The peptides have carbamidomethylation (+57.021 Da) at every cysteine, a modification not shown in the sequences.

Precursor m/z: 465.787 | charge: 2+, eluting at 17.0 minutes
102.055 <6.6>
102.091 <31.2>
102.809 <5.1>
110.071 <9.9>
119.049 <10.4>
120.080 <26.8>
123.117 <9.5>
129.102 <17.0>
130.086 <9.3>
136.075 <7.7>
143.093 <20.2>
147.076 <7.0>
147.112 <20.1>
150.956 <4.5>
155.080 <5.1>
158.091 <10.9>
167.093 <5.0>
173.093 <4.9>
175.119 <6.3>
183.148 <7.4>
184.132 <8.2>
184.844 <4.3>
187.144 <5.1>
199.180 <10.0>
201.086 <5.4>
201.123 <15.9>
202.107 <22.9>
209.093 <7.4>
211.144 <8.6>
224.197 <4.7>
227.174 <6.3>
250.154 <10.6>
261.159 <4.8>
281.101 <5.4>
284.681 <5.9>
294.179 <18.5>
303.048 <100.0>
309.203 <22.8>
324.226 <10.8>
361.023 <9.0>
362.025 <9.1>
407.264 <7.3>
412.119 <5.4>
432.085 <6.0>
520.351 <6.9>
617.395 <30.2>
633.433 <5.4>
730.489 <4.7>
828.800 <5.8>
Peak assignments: y1 +K = 147.112; y2 +F = 294.179; y3 +L = 407.264; y4 +L = 520.351; y5 +P = 617.395; y5^2 = 309.203; y6 +L = 730.489; b2 +EA = 201.086; y1-H2O = 129.102; y1-NH3 = 130.086; a1 = 102.055; a2 = 173.093; int(LPL) = 324.226; F immonium = 120.080
Potential peptides:
1) EALPLLFK (0.99)
Formula: C46H75N9O11
Theoretical neutral mass: 929.5586 Da
Share of listed intensity explained: 32%
Source protein: Hybrid signal transduction histidine kinase L (dhkL, Q54RP6)
Neutral mass: 929.559 Da

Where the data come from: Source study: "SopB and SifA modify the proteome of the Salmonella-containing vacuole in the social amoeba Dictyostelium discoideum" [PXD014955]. Species listed for the study: Dictyostelium discoideum and Salmonella enterica subsp. enterica serovar Typhimurium str. 14028S. Conditions of this sample: fraction: gel slice 2. enzyme=trypsin. MS/MS on Q Exactive, fragmentation by HCD.